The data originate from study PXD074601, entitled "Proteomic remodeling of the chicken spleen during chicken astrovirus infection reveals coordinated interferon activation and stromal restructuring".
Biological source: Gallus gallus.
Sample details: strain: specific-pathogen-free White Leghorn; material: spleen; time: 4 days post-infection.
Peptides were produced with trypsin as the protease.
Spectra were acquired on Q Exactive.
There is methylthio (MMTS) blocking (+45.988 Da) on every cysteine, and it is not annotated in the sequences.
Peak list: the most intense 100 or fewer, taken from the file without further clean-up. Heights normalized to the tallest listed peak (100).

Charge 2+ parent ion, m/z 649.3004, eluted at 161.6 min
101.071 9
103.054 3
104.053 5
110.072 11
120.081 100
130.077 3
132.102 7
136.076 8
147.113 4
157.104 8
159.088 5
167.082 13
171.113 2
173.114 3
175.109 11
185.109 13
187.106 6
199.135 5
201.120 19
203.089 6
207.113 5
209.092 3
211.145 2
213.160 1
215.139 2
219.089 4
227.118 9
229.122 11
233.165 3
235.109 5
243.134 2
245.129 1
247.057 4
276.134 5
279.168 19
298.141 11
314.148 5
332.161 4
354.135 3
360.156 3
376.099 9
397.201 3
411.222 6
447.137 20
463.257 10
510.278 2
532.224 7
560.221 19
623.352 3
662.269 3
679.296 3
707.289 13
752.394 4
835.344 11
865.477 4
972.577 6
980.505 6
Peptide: CPEALFQPSFL
How sure: 50%
Other possibilities: CPEAIFQPSFL 50%
The I/L forms fit the peaks equally well.
Observed mass: 1296.586 Da
Fragment annotation for the first candidate: 101.071 [Q immonium], 120.081 [F immonium], 132.102 [y1], 207.113 [int. SF-CO], 235.109 [int. SF], 247.057 [b2], 276.134 [int. FQ], 279.168 [y2], 298.141 [int. PEA], 314.148 [int. PSF-H2O], 332.161 [int. PSF], 376.099 [b3], 411.222 [int. PEAL], 447.137 [b4], 463.257 [y4], 532.224 [a5], 560.221 [b5], 679.296 [a6], 707.289 [b6], 835.344 [b7]